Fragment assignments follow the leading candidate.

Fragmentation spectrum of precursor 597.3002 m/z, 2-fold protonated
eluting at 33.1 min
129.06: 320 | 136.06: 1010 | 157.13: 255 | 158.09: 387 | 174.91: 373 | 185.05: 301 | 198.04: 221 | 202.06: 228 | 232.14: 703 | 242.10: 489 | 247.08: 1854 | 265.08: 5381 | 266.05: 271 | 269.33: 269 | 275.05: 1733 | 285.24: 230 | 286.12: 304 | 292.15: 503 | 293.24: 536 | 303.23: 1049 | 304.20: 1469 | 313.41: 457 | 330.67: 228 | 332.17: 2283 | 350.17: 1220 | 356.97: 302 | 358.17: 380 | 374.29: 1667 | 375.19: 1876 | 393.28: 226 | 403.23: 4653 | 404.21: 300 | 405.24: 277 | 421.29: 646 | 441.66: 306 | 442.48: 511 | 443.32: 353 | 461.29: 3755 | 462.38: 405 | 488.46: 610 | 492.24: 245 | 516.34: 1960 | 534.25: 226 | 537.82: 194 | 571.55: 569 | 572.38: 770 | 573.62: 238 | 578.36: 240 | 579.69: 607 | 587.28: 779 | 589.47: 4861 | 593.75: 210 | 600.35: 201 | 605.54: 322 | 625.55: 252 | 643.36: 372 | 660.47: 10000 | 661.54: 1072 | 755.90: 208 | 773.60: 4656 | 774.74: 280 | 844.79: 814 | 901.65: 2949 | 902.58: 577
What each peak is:
232.14: y2 +GR
303.23: y3 +A
374.29: y4 +A
461.29: y5 +S
589.47: y6 +Q
660.47: y7 +A
773.60: y8 +L
844.79: y9 +A
901.65: y10 +G
293.24: b2 +EY
350.17: b3 +G
421.29: b4 +A
534.25: b5 +L
605.54: b6 +A
157.13: y1-H2O
285.24: y3-H2O
572.38: y6-NH3
643.36: y7-NH3
275.05: b2-H2O
332.17: b3-H2O
403.23: b4-H2O
516.34: b5-H2O
265.08: a2
393.28: a4
136.06: imm Y
404.21: b4-H2O isotope
462.38: y5 isotope
661.54: y7 isotope
774.74: y8 isotope
902.58: y10 isotope
Likeliest peptide: EYGALAQSAAGR 0.99
PTMs: none | Elemental formula: C50H80N16O18 | Monoisotopic mass: 1192.5836 Da | Error: +1.8 ppm | Matched intensity: 77% | Backbone bonds with an ion: 9 of 11

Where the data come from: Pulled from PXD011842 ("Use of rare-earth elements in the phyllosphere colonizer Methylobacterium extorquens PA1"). The biological source of the sample is Methylorubrum extorquens PA1. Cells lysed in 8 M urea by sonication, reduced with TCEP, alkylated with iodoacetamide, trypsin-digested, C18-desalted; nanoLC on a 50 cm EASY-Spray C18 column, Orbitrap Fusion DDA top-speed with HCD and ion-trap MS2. Conditions of this sample: strain: PA1; material: bacterial cells. Proteins were subjected to digestion with trypsin. Acquired on Orbitrap Fusion with HCD. MS2 resolution: low (0.5 m/z tolerance).